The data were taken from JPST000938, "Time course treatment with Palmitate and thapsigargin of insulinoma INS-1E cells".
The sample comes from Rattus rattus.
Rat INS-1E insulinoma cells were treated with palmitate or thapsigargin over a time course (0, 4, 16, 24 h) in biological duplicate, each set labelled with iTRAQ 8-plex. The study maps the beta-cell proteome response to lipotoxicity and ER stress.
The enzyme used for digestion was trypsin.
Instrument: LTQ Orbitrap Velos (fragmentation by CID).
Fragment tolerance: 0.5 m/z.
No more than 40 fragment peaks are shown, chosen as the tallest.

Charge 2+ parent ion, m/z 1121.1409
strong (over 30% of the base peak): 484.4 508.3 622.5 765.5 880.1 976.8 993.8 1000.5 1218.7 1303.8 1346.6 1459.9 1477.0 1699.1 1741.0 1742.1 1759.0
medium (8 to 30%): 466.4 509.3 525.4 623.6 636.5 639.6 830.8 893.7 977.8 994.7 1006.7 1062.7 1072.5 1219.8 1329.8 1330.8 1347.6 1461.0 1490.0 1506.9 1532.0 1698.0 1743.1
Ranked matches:
#1 [+42.0106]-AELQPLALQLEQLLNPRPR [0.99]
PTMs: acetylation on the N-terminus | Elemental formula: C100H169N29O29 | Theoretical neutral mass: 2240.2641 Da | Explained intensity: 34% | Bond coverage: 8 of 18 | Measured neutral mass: 2240.267 Da
Peaks accounted for:
y17 2+	1000.5
b15-H2O	1699.1
y8	993.8
y12	1477.0
y5-NH3	622.5
b7	765.5
b4	484.4
y8 isotope	994.7
y4	525.4
y5	639.6
b9	1006.7
b13	1490.0
b4-H2O	466.4